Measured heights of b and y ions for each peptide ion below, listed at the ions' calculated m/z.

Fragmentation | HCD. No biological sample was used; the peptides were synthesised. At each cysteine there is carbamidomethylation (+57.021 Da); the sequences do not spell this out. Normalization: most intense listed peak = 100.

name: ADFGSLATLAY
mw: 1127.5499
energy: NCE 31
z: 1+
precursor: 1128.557
mzs: [182.081, 187.071, 253.118, 334.140, 366.202, 391.161, 478.193, 591.277, 662.314, 763.362, 876.446, 947.483]
intensities: [9, 4, 20, 16, 4, 34, 66, 100, 48, 41, 14, 6]
assignment: ["y1", "b2", "y2", "b3", "y3", "b4", "b5", "b6", "b7", "b8", "b9", "b10"]

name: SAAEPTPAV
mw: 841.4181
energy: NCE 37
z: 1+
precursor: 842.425
mzs: [159.076, 189.123, 230.114, 286.176, 359.156, 387.224, 456.209, 484.277]
intensities: [26, 7, 31, 100, 7, 8, 1, 5]
assignment: ["b2", "y2", "b3", "y3", "b4", "y4", "b5", "y5"]

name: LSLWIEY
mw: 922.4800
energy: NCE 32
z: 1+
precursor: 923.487
mzs: [182.081, 201.123, 311.124, 314.207, 424.208, 500.287, 613.371]
intensities: [3, 56, 5, 100, 4, 60, 16]
assignment: ["y1", "b2", "y2", "b3", "y3", "b4", "b5"]

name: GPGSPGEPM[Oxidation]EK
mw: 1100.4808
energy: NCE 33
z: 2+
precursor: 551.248
mzs: [147.113, 155.081, 212.103, 276.155, 299.135, 396.188, 402.184, 423.191, 445.700, 520.244, 522.737, 582.252, 649.286, 706.308, 803.360, 890.392, 947.414]
intensities: [2, 25, 13, 2, 41, 1, 22, 1, 3, 37, 8, 2, 3, 10, 100, 6, 15]
assignment: ["y1", "b2", "b3", "y2", "b4", "b5", "y7²⁺", "y3", "y8²⁺", "y4", "y10²⁺", "b7", "y5", "y6", "y7", "y8", "y9"]

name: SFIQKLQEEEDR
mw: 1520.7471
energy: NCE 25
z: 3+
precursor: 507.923
mzs: [175.119, 235.108, 290.146, 348.192, 419.188, 523.759, 548.231, 587.789, 644.331, 677.274, 717.865, 805.332, 918.416, 1046.511]
intensities: [2, 22, 3, 3, 3, 18, 4, 30, 100, 6, 3, 6, 9, 7]
assignment: ["y1", "b2", "y2", "b3", "y3", "y8²⁺", "y4", "y9²⁺", "y10²⁺", "y5", "y11²⁺", "y6", "y7", "y8"]

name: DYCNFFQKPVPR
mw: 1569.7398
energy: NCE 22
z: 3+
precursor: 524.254
mzs: [272.172, 279.098, 298.698, 436.261, 439.128, 468.293, 509.795, 566.817, 646.832, 700.240]
intensities: [1, 14, 4, 5, 4, 10, 6, 28, 100, 1]
assignment: ["y2", "b2", "y5²⁺", "y7²⁺", "b3", "y4", "y8²⁺", "y9²⁺", "y10²⁺", "b5"]

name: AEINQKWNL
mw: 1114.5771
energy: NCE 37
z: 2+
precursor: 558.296
mzs: [132.102, 201.087, 246.145, 314.171, 401.714, 428.214, 432.224, 458.256, 560.319, 688.378, 802.421, 870.447, 915.505]
intensities: [22, 100, 11, 8, 13, 5, 6, 58, 25, 9, 20, 10, 35]
assignment: ["y1", "b2", "y2", "b3", "y6²⁺", "b4", "y3", "y7²⁺", "y4", "y5", "y6", "b7", "y7"]

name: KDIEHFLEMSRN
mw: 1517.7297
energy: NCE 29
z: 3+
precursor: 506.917
mzs: [133.061, 244.129, 289.162, 312.161, 375.184, 376.194, 385.695, 442.237, 448.718, 486.256, 507.234, 517.248, 581.769, 623.315, 636.277, 695.825, 749.361, 770.383, 896.429]
intensities: [8, 3, 1, 19, 3, 10, 21, 12, 3, 5, 100, 11, 3, 35, 50, 35, 32, 6, 9]
assignment: ["y1", "b2", "y2", "b5²⁺", "y6²⁺", "y3", "b6²⁺", "b7²⁺", "y7²⁺", "b4", "y4", "y8²⁺", "y9²⁺", "b5", "y5", "y11²⁺", "y6", "b6", "y7"]

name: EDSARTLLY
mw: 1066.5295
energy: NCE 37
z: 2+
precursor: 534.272
mzs: [182.081, 245.077, 295.165, 559.247, 660.295, 665.398, 736.435, 773.379, 823.467, 886.463, 938.494]
intensities: [100, 4, 11, 4, 15, 4, 7, 38, 29, 20, 8]
assignment: ["y1", "b2", "y2", "b5", "b6", "y5", "y6", "b7", "y7", "b8", "y8"]

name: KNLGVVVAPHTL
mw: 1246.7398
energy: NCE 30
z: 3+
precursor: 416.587
mzs: [132.102, 233.150, 234.134, 243.145, 269.653, 306.197, 319.187, 356.229, 370.208, 413.251, 467.261, 512.319, 538.298, 611.388, 637.367, 710.456, 736.435]
intensities: [2, 3, 4, 6, 5, 1, 2, 7, 35, 17, 70, 100, 33, 58, 28, 10, 3]
assignment: ["y1", "y2", "y4²⁺", "b2", "y5²⁺", "b6²⁺", "y6²⁺", "b3", "y3", "b4", "y4", "b5", "y5", "b6", "y6", "b7", "y7"]

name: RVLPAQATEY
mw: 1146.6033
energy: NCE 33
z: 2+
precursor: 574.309
mzs: [182.081, 256.177, 269.179, 311.124, 333.208, 368.727, 369.261, 412.171, 419.251, 537.351, 665.409, 736.446, 837.494, 966.537]
intensities: [100, 6, 15, 6, 41, 17, 81, 8, 5, 79, 88, 71, 48, 60]
assignment: ["y1", "b2", "b5²⁺", "y2", "b6²⁺", "b7²⁺", "b3", "y3", "b8²⁺", "b5", "b6", "b7", "b8", "b9"]

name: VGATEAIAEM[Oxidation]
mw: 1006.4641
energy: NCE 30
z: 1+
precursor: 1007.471
mzs: [157.097, 166.053, 228.134, 295.096, 329.182, 366.133, 458.225, 479.217, 529.262, 550.254, 642.346, 713.383, 842.425]
intensities: [3, 33, 9, 27, 11, 41, 19, 30, 100, 14, 37, 14, 7]
assignment: ["b2", "y1", "b3", "y2", "b4", "y3", "b5", "y4", "b6", "y5", "b7", "b8", "b9"]

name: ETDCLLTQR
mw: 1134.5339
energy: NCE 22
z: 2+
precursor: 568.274
mzs: [175.119, 231.098, 303.178, 346.124, 395.716, 404.225, 453.229, 503.753, 506.155, 517.309, 619.239, 630.393, 732.323, 790.424, 905.451]
intensities: [13, 9, 19, 2, 9, 100, 8, 7, 2, 76, 8, 28, 6, 14, 29]
assignment: ["y1", "b2", "y2", "b3", "y6²⁺", "y3", "y7²⁺", "y8²⁺", "b4", "y4", "b5", "y5", "b6", "y6", "y7"]

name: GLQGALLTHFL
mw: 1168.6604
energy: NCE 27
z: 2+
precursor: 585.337
mzs: [132.102, 171.113, 279.170, 299.171, 356.193, 372.226, 416.229, 427.230, 446.256, 500.285, 517.277, 540.314, 556.827, 630.361, 653.398, 743.445, 754.446, 814.482, 871.504, 891.505, 999.562, 1038.573]
intensities: [2, 29, 10, 27, 10, 2, 23, 12, 2, 35, 40, 10, 2, 41, 3, 42, 2, 20, 100, 5, 16, 1]
assignment: ["y1", "b2", "y2", "b3", "b4", "y6²⁺", "y3", "b5", "b9²⁺", "y9²⁺", "y4", "b6", "y10²⁺", "y5", "b7", "y6", "b8", "y7", "y8", "b9", "y9", "b10"]